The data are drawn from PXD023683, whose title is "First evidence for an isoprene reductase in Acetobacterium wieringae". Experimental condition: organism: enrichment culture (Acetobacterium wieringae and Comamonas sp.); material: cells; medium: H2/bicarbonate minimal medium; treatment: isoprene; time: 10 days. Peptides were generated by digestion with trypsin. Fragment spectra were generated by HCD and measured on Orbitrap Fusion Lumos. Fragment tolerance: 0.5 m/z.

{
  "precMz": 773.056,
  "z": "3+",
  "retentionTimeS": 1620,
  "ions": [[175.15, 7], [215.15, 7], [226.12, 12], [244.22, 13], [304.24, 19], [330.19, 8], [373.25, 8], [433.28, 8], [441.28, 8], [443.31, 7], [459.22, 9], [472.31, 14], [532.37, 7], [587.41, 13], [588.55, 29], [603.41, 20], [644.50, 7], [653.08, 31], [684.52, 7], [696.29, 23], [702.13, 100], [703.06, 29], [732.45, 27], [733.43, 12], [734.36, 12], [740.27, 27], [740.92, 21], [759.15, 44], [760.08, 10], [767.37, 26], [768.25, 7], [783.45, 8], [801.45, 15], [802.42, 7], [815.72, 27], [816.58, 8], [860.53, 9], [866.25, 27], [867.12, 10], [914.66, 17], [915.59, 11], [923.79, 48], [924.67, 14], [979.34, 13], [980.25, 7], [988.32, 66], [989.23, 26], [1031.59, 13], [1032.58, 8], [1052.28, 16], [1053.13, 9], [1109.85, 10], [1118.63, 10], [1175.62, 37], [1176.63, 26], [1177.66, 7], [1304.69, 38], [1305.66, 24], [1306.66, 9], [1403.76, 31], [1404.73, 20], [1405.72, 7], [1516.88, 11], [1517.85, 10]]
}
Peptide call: VDKEDTIIVEGSGNKEAVEER (0.99)
Mods: none | Chemical formula: C96H161N27O39 | Monoisotopic mass: 2316.1445 Da | Measured neutral mass: 2316.146 Da
Peak identities: [(175.15, "y1"), (304.24, "y2"), (433.28, "y3"), (532.37, "y4"), (603.41, "y5"), (732.45, "y6"), (860.53, "y7"), (1031.59, "y9"), (1118.63, "y10"), (1175.62, "y11"), (588.55, "y11 2+"), (1304.69, "y12"), (653.08, "y12 2+"), (1403.76, "y13"), (1516.88, "y14"), (759.15, "y14 2+"), (815.72, "y15 2+"), (866.25, "y16 2+"), (923.79, "y17 2+"), (988.32, "y18 2+"), (1052.28, "y19 2+"), (1109.85, "y20 2+"), (740.27, "y20 3+"), (215.15, "b2"), (472.31, "b4"), (587.41, "b5"), (801.45, "b7"), (783.45, "b7-H2O"), (702.13, "y19 3+ or y13 2+"), (914.66, "b8 or y17-H2O 2+"), (767.37, "precursor-H2O 3+"), (733.43, "y6 M+1"), (802.42, "b7 M+1"), (1032.58, "y9 M+1"), (1176.63, "y11 M+1"), (1305.66, "y12 M+1"), (1404.73, "y13 M+1"), (1517.85, "y14 M+1")]